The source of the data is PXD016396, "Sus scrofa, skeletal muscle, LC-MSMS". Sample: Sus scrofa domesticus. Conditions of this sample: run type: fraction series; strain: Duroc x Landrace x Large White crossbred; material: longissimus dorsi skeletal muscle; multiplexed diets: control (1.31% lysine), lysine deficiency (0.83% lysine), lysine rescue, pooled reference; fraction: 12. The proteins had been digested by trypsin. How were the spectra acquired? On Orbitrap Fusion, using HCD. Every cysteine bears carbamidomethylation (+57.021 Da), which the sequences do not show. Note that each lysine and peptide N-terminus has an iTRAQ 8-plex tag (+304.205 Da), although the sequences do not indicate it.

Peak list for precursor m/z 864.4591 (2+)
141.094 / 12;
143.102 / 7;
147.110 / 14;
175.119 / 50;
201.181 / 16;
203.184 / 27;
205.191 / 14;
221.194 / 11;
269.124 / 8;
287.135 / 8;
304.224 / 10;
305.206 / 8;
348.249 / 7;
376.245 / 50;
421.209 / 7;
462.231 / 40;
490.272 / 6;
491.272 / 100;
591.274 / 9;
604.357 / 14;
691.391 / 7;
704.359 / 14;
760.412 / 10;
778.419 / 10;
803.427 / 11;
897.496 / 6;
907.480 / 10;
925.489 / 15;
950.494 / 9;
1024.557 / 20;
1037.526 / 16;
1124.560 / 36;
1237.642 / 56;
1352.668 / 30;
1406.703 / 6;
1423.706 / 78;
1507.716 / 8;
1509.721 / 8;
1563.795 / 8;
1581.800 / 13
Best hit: ADISSFVIESAER (0.99)
Precursor mass error: -0.5 ppm
Cleavages seen: 10 of 12
Residues whose order the peaks leave open: S10-E12
Assigned peaks:
141.094 / 12 "unknown";
143.102 / 7 "unknown";
147.110 / 14 "unknown";
175.119 / 50 "y1";
201.181 / 16 "unknown";
203.184 / 27 "unknown";
205.191 / 14 "unknown";
221.194 / 11 "unknown";
269.124 / 8 "unknown";
287.135 / 8 "y2-NH3";
304.224 / 10 "unknown";
305.206 / 8 "unknown";
348.249 / 7 "a1";
376.245 / 50 "b1";
421.209 / 7 "internal SSFV";
462.231 / 40 "y4";
490.272 / 6 "unknown";
491.272 / 100 "b2";
591.274 / 9 "y5";
604.357 / 14 "b3";
691.391 / 7 "b4";
704.359 / 14 "y6";
760.412 / 10 "b5-H2O";
778.419 / 10 "b5";
803.427 / 11 "y7";
897.496 / 6 "a6";
907.480 / 10 "b6-H2O";
925.489 / 15 "b6";
950.494 / 9 "y8";
1024.557 / 20 "b7";
1037.526 / 16 "y9";
1124.560 / 36 "y10";
1237.642 / 56 "y11";
1352.668 / 30 "y12";
1406.703 / 6 "unknown";
1423.706 / 78 "unknown";
1507.716 / 8 "unknown";
1509.721 / 8 "unknown";
1563.795 / 8 "unknown";
1581.800 / 13 "unknown"